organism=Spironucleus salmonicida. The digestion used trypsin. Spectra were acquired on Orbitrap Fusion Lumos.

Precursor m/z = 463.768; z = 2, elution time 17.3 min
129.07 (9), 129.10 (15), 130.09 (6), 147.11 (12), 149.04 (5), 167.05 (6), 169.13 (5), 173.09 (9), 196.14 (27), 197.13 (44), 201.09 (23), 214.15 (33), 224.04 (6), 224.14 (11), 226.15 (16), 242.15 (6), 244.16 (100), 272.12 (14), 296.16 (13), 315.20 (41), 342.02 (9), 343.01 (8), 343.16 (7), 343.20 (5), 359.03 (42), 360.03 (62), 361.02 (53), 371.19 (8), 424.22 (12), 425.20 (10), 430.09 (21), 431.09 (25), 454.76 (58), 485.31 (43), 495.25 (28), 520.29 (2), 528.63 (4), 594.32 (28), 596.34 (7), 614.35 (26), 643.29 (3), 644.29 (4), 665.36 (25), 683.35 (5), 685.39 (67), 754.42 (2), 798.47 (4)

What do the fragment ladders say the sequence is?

The neutral mass calculated from the precursor m/z 463.768 and charge 2+ is 925.521 Da.

With water plus a proton (19.018) as the starting point, the y ladder from the C-terminus reads:
y1 147.11: +128.09 = K
y2 244.16: +97.05 = P
y3 315.20: +71.04 = A
y5 485.31: +170.11 = a gap consistent with A + V, or G + L/I
y6 614.35: +129.04 = E
y7 685.39: +71.04 = A
y8 798.47: +113.08 = L/I
Gap from the last y ion to MH+: 128.06 = Q

That gives QLAE[170.11 Da]APK; these steps do not settle the rest. L = Leu or Ile.

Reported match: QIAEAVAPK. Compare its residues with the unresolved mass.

170.11: AV, 170.106 by calculation
The peptide's calculated mass is 925.523 Da.

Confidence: 0.99
Matched peaks:
y1: 147.11
y2: 244.16
y3: 315.20
y5: 485.31
y6: 614.35
y7: 685.39
y7^2: 343.20
y8: 798.47
b2: 242.15
y1-H2O: 129.10
y1-NH3: 130.09
y2-H2O: 226.15
y6-H2O: 596.34
b2-H2O: 224.14
b3-NH3: 296.16
b4-H2O: 424.22
b4-NH3: 425.20
b5-H2O: 495.25
b6-H2O: 594.32
b7-H2O: 665.36
a2: 214.15
p-H2O^2: 454.76
int. AE-CO: 173.09
int. AE: 201.09
int. AEA: 272.12
int. AEAV: 371.19